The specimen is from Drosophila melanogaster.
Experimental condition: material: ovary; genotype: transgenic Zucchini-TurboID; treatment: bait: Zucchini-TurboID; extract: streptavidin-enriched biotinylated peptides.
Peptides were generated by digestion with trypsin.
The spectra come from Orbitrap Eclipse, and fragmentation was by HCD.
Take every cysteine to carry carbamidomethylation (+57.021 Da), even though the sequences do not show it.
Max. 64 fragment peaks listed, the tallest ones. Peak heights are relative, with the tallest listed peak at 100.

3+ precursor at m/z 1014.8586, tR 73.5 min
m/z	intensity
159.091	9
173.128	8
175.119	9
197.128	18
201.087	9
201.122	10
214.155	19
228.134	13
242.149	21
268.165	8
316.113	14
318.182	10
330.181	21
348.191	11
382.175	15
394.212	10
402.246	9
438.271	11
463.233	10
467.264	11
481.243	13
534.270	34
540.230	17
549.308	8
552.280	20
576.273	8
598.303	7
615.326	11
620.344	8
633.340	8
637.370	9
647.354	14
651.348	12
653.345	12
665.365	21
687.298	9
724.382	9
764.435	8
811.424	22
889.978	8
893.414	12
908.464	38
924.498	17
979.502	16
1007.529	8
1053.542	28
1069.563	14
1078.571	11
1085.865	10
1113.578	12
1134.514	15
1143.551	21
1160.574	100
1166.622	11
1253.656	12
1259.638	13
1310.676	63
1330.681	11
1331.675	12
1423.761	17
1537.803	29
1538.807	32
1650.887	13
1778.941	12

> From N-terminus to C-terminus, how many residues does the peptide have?
The peptide has 27 residues.

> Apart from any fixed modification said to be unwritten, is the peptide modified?
No, none to report.

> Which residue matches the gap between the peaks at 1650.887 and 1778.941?
The gap is 128.054, which matches glutamine (Q), residue mass 128.059.

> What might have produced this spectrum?
QLAEDFLGNYIQINIGSLELSANHNIR
Match confidence: 0.99

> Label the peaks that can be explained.
1310.68: y12, 1538.81: y14 M+1, 1537.80: y14, 1053.54: y9, 242.15: b2, 214.16: a2, 924.50: y8, 540.23: b5-NH3, 1423.76: y13, 1134.51: b10-NH3, 316.11: AED internal, 1650.89: y15, 1253.66: y11, 653.35: y5, 1778.94: y16, 1113.58: y20++, 1166.62: y10, 318.18: FLG internal, 402.25: y3, 687.30: b6-NH3, 175.12: y1, 724.38: y6, 889.98: y16++

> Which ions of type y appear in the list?
y1, y3, y5, y6, y8, y9, y10, y11, y12, y13, y14, y15, y16 and y20.

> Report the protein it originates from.
ATP-dependent RNA helicase p62 (Rm62, P19109), residues 475 to 501; the same sequence is also encoded elsewhere (other genes: 1).

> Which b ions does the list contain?
b2.